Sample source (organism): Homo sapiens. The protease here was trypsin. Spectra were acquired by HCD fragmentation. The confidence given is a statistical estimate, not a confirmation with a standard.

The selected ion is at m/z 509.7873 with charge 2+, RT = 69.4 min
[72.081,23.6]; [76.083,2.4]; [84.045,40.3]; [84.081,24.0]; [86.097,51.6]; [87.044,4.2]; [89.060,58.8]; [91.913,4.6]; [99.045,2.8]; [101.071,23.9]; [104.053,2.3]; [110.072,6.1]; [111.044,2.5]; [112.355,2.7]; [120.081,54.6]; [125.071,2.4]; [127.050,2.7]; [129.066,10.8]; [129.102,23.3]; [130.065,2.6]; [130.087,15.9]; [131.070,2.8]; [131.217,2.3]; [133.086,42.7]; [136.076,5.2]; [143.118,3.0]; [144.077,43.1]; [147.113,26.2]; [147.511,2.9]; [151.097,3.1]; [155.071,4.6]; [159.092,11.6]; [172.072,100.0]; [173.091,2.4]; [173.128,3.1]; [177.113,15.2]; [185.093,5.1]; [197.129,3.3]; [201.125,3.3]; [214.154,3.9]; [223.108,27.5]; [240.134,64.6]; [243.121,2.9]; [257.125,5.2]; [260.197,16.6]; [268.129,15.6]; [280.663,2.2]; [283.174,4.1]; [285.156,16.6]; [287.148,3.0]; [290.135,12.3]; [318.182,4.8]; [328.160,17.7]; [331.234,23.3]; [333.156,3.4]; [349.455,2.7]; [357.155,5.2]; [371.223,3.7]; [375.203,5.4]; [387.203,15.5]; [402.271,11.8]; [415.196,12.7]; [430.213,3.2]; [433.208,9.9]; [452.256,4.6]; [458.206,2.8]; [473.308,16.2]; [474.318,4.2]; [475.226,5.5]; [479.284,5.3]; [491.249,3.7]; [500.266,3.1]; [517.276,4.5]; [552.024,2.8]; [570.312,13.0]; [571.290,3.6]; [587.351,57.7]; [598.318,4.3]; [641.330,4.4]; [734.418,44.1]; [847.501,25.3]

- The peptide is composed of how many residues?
  The peptide is 9 residues long.

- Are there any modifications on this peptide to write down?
  Yes, modified as follows: carbamylation on the N-terminus.

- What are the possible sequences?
  [+43.0058]-QLFNAAALK
Estimated confidence: high

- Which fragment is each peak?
  84.045: immonium Q-NH3, 84.081: immonium K-NH3, 86.097: immonium L/I, 101.071: immonium Q, 120.081: immonium F, 129.102: y1-H2O+, 130.087: y1-NH3+, 144.077: a1+, 147.113: y1+, 172.072: b1+, 257.125: int. NAA, 260.197: y2+, 268.129: b2-NH3+, 285.156: b2+, 328.160: int. NAAA, 331.234: y3+, 333.156: int. FNA, 375.203: int. LFN, 402.271: y4+, 415.196: b3-NH3+, 473.308: y5+, 587.351: y6+, 734.418: y7+, 847.501: y8+

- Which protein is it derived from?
  Zinc finger protein 646 (ZNF646, O15015), residues 409 to 417.

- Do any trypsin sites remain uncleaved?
  Zero.